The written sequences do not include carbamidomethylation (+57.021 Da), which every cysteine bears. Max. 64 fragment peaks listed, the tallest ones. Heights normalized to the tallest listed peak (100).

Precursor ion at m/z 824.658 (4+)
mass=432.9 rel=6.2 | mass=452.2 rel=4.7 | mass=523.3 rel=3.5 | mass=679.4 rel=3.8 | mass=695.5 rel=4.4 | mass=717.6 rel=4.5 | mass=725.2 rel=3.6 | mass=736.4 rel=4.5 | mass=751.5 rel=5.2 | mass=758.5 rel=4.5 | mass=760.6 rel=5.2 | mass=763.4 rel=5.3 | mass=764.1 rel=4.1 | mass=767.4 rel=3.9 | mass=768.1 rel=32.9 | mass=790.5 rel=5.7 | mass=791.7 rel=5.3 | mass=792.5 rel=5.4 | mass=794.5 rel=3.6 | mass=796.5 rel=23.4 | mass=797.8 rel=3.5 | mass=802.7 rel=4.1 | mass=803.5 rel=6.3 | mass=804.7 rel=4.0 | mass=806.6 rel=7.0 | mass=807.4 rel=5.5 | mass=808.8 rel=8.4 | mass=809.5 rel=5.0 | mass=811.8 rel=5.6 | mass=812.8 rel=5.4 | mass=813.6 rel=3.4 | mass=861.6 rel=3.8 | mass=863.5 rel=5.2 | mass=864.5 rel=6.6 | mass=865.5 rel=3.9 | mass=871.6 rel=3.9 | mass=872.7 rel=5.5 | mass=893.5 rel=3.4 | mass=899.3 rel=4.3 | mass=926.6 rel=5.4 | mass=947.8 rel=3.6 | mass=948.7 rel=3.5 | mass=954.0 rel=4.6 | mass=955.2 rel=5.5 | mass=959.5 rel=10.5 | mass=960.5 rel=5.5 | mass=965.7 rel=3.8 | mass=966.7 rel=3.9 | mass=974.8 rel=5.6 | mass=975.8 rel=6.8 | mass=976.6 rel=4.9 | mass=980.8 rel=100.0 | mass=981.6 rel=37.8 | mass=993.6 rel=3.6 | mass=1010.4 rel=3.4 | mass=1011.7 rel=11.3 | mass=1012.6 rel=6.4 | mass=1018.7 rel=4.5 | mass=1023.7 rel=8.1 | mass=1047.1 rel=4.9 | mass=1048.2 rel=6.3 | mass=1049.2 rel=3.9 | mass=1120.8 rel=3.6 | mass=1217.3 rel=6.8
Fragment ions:
ion	m/z
y6	679.4
b14++	768.1
y7	792.5
y8	863.5
b25-H2O+++	959.5
y26+++	980.8
Match: DIKPFMVADALADFSREEHLM(ox)ALNYVAGR, probability 98%
Mods: oxidation on M21 | Molecular formula: C146H227N39O44S2 | Theoretical neutral mass: 3294.6166 Da | Explained intensity: 32% | Bond coverage: 5 of 28 | Residues the ladder does not order: D1-K3, P4-F14, S15-M21, N24-R29

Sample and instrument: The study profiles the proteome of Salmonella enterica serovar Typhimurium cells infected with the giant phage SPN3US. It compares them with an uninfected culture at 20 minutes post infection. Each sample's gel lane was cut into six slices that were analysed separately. Peptides were generated by digestion with trypsin. The data come from LTQ Orbitrap Velos. Fragments were measured at unit resolution, so match them within 0.5 m/z.